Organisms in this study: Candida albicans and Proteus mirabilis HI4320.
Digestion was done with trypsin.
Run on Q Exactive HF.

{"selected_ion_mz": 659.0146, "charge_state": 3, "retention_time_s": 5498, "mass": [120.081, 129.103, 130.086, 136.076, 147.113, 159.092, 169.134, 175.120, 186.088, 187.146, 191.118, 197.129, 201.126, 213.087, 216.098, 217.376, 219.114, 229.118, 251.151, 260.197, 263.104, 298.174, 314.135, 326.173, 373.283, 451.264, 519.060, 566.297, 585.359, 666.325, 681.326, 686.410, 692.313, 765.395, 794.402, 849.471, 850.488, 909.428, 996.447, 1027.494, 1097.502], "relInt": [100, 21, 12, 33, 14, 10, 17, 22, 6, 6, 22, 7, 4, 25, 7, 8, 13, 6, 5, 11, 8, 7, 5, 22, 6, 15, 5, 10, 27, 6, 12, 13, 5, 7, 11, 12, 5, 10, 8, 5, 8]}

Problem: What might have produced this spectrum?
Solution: KTHNQGVFDVYTPDILK (confidence 99%)

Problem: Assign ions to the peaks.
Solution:
  120.081 imm. F
  136.076 imm. Y
  585.359 y5
  213.087 PD internal
  326.173 PDI internal
  129.103 y1-H2O
  147.113 y1
  686.410 y6
  849.471 y7
  130.086 y1-NH3
  260.197 y2
  263.104 FD internal
  765.395 b7
  373.283 y3
  666.325 b6
  187.146 y3^2+
  186.088 QG internal
  229.118 DI internal
  1027.494 b9
  314.135 TPD internal